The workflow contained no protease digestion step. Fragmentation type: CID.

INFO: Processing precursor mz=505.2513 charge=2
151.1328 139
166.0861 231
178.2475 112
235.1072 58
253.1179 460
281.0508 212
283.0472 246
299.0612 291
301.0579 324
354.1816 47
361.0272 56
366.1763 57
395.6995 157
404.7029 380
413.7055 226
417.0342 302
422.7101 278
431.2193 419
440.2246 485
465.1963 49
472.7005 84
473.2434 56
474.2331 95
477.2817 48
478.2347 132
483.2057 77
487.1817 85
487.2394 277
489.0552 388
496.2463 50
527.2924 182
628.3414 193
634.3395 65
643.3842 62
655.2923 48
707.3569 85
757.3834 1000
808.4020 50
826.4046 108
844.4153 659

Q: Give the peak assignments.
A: 166.09 is y1 +F, 253.12 is y2 +S, 483.21 is y4 +TE, 655.29 is y6 +AT, 527.29 is b5, 628.34 is b6 +T, 757.38 is b7 +E, 844.42 is b8 +S, 422.71 is b8(2+), 235.11 is y2-H2O, 465.20 is y4-H2O, 826.40 is b8-H2O, 413.71 is b8-H2O(2+), 496.25 is precursor-H2O(2+)

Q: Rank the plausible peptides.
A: TPRATTESF
Certainty: 0.99
Other contenders: none